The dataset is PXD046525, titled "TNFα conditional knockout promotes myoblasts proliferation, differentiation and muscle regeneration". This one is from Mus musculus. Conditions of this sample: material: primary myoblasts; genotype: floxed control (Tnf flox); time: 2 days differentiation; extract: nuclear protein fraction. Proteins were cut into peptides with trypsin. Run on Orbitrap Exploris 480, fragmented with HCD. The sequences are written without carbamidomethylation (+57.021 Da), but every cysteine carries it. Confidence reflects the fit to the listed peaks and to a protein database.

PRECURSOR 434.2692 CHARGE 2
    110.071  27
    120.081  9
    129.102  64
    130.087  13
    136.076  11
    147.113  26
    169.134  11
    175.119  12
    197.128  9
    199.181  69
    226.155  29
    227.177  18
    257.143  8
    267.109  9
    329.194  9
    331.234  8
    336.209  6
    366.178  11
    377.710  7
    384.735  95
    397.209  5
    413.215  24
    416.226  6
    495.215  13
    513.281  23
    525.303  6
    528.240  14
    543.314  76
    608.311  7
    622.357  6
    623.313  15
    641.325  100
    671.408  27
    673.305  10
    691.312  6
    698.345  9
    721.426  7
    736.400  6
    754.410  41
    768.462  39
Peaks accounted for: 129.102 y1-H2O | 130.087 y1-NH3 | 147.113 y1 | 169.134 a2 | 197.128 b2 | 331.234 y3 | 336.209 y6++ | 384.735 y7++ | 397.209 internal-PDAL | 525.303 y5-H2O | 543.314 y5 | 622.357 internal-PKPDAL | 671.408 y6 | 721.426 b7 | 768.462 y7
Suggested sequence: VPKPDALK - 99%
Chemical formula: C40H70N10O11; Monoisotopic mass: 866.5226 Da; Share of listed intensity explained: 45%; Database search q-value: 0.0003; From protein: Protein PRRC2A (Prrc2a, Q7TSC1); Species: Mus musculus; Measured neutral mass: 866.524 Da